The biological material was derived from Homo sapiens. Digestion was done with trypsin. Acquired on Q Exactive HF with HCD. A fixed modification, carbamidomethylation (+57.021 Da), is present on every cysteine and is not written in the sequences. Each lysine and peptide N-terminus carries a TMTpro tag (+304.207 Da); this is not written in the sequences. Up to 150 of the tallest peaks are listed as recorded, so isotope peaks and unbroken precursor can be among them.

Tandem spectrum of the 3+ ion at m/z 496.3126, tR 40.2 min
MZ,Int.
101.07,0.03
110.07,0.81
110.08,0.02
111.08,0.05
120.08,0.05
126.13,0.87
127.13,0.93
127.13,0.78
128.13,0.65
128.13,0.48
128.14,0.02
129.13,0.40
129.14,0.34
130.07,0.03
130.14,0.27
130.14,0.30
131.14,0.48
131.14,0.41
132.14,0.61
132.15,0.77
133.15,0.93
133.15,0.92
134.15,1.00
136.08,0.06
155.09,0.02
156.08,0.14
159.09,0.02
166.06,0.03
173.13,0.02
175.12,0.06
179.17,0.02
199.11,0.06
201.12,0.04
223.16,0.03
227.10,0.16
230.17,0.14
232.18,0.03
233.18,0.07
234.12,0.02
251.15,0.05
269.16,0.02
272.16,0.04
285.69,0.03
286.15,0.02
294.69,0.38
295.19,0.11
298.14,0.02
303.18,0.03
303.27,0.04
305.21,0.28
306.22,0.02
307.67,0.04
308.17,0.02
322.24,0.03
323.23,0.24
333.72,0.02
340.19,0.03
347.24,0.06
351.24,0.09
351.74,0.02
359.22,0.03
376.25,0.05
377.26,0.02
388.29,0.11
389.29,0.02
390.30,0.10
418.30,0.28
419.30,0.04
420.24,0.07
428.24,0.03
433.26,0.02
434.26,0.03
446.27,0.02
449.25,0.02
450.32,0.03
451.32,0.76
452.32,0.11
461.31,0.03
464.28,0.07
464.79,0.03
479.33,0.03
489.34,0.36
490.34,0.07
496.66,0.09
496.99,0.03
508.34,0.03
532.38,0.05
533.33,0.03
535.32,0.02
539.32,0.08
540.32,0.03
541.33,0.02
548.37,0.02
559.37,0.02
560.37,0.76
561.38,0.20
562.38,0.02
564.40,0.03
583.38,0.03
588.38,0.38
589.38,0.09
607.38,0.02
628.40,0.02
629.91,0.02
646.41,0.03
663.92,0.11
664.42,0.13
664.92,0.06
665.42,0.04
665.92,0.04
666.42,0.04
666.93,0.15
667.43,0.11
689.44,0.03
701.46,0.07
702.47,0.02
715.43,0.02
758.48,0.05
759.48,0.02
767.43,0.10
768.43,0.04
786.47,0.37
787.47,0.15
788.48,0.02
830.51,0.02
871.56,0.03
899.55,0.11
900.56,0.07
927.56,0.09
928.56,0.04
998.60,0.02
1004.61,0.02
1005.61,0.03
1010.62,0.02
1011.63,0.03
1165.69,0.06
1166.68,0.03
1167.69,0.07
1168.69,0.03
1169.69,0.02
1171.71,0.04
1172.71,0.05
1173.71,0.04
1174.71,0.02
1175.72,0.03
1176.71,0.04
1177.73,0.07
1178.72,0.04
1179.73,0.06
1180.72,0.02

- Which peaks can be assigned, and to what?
  451.32 is y1, 588.38 is y2, 294.69 is y2^2, 701.46 is y3, 351.24 is y3^2, 830.51 is y4, 927.56 is y5, 464.28 is y5^2, 998.60 is y6, 535.32 is y7^2, 418.30 is b1, 489.34 is b2, 560.37 is b3, 786.47 is b5, 899.55 is b6, 390.30 is a1, 532.38 is a3, 758.48 is a5, 871.56 is a6, 199.11 is internal PE-CO, 223.16 is internal LH-CO, 227.10 is internal PE, 251.15 is internal LH, 298.14 is internal APE, 340.19 is internal PEL, 110.07 is H immonium, 305.21 is cleaved tag, 126.13 is reporter ion, 127.13 is reporter ion, 127.13 is reporter ion, 128.13 is reporter ion, 128.13 is reporter ion, 128.14 is reporter ion, 129.13 is reporter ion, 129.14 is reporter ion, 130.14 is reporter ion, 130.14 is reporter ion, 131.14 is reporter ion, 131.14 is reporter ion, 132.14 is reporter ion, 132.15 is reporter ion, 133.15 is reporter ion, 133.15 is reporter ion, 134.15 is reporter ion, 111.08 is H immonium+i, 295.19 is y2^2+i, 306.22 is cleaved tag+i, 351.74 is y3^2+i, 419.30 is b1+i, 452.32 is y1+i, 464.79 is y5^2+i, 490.34 is b2+i, 561.38 is b3+i, 562.38 is b3+2i, 589.38 is y2+i, 702.47 is y3+i, 759.48 is a5+i, 787.47 is b5+i, 788.48 is b5+2i, 900.56 is b6+i, 928.56 is y5+i

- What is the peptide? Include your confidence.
  IAAPELHK
Reliability: 99%
Competing matches: none in contention